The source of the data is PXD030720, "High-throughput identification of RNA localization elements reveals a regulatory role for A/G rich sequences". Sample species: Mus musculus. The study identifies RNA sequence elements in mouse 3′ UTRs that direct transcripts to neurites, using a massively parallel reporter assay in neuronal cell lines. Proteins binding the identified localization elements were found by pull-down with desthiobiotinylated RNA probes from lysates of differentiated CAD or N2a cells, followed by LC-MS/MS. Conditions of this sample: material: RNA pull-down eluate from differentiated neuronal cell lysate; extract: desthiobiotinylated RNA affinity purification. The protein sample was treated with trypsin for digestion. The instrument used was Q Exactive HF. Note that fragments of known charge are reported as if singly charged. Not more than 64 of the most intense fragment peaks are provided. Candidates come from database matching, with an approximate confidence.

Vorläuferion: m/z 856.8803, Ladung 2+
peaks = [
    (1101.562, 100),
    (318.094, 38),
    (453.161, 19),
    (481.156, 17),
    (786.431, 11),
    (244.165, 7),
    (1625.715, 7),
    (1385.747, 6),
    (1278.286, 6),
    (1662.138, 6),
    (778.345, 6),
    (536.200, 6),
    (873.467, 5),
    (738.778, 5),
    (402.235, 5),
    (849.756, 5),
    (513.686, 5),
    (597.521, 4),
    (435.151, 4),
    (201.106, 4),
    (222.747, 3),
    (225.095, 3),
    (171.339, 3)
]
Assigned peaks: 244.165 (y2), 402.235 (y4), 786.431 (y8), 873.467 (y9), 1101.562 (y11), 1625.715 (y15), 318.094 (b3), 481.156 (b4), 453.161 (a4)
Peptide: SDDYMPMSPTSVSAPK - 0.99
Explained intensity: 76%; Backbone bonds with an ion: 8 of 15; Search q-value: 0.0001; Precursor neutral mass: 1711.746 Da; Order taken from the database: P6-M7, P9-V12, S13-A14, P15-K16